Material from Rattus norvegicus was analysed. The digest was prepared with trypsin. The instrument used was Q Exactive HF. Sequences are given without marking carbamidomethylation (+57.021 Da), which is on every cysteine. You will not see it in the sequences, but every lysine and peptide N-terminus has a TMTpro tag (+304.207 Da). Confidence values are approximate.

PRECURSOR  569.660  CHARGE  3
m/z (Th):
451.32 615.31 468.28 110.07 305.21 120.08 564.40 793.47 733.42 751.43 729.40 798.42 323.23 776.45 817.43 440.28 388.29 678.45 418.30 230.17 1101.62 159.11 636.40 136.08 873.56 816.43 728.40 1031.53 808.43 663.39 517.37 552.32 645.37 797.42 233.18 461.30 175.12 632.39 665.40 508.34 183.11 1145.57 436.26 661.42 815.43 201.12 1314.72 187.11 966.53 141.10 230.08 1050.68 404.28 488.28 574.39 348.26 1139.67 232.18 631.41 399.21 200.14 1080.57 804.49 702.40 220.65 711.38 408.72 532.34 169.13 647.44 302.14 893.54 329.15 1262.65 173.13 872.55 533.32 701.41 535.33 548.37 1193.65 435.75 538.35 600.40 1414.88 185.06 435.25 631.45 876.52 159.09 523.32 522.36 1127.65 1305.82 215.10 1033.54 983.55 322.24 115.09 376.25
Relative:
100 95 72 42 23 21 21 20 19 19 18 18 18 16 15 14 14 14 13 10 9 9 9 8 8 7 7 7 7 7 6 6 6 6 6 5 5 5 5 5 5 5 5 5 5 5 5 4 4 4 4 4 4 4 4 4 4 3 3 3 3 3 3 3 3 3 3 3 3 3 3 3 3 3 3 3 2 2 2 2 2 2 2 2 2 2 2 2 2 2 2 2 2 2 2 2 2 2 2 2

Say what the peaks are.
y1 +K 451.32
y2 +L 564.40
y3 +N 678.45
y4 +D 793.47
b1 +Y 468.28
b2 +M(ox) 615.31
b3 +L 728.40
b4 +S 815.43
y3-NH3 661.42
y4-NH3 776.45
b4-CH4SO 751.43
b4-H2O 797.42
a1 440.28
int. SV-CO 159.11
int. LS-CO 173.13
int. LS-H2O 183.11
int. SV 187.11
int. LS 201.12
int. VD 215.10
int. DN 230.08
int. SVD 302.14
int. VDN 329.15
Imm-Y 136.08
whole tag 305.21

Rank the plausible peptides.
YM(ox)LSVDNLK
Est. probability: 0.99

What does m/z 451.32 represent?
The peak at m/z 451.32 comes from y1, that is, the last residue (K), charge 1+.

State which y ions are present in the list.
y1, y2, y3 and y4.

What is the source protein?
Dynamin-1 (Dnm1, P21575), residues 563 to 571.

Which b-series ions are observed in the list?
b1, b2, b3 and b4.